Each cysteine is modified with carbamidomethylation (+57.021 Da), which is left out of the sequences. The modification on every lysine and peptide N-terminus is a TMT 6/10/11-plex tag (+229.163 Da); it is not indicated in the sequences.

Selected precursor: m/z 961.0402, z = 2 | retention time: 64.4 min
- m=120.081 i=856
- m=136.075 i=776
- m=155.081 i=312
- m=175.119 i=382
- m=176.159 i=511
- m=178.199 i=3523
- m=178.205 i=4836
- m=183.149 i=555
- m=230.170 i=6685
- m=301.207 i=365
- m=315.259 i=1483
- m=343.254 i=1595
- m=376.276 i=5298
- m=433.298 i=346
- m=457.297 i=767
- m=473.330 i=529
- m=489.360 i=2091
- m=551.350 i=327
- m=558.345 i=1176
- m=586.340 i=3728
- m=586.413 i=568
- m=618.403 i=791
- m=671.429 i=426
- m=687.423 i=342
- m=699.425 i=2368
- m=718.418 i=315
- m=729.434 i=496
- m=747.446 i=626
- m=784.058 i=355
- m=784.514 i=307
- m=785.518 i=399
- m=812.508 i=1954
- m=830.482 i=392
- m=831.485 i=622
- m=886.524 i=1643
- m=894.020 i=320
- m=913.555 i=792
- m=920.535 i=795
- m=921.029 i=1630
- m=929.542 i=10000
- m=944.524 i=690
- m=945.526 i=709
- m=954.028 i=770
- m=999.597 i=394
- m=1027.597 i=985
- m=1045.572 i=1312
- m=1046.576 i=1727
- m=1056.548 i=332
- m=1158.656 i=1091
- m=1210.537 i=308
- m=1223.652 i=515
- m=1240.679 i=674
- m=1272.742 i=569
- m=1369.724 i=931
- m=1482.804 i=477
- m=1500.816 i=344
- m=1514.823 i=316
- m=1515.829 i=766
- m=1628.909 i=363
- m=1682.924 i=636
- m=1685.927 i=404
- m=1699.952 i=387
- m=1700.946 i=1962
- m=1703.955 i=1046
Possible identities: {"LNELLTNM[+15.9949]EELK": "confident"}
Calculated mass: 1920.0644 Da
Error: +0.8 ppm
Matched intensity: 46%
Backbone bonds with an ion: 11 of 11
Source protein: Regulator of microtubule dynamics protein 2 (Rmdn2, Q8BSE0)
Position in protein: 79-90
Precursor neutral mass: 1920.066 Da
What each peak is: {"y1": 376.28, "y2": 489.36, "y3": 618.40, "y4": 747.45, "b1": 343.25, "b2": 457.30, "b3": 586.34, "b4": 699.43, "b5": 812.51, "b6": 913.56, "b7": 1027.60, "y4-H2O": 729.43, "y5-CH4SO": 830.48, "y6-CH4SO": 944.52, "y7-CH4SO": 1045.57, "y8-CH4SO": 1158.66, "y11-CH4SO": 1514.82, "a1": 315.26, "a3": 558.35, "a4": 671.43, "a5": 784.51, "a7": 999.60, "intact tag": 230.17, "y6-CH4SO iso1": 945.53}

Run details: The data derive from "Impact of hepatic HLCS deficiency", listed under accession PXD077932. The origin of the sample is Mus musculus. Recorded for this sample: run type: fraction series; material: liver; genotype: Hlcs floxed; time: 24 h fasted; tmt mix: eGFP-injected control and iCre-injected Hlcs liver knockout; fraction: 5. Protein cleavage by trypsin. Run on Orbitrap Fusion Lumos, fragmented with HCD.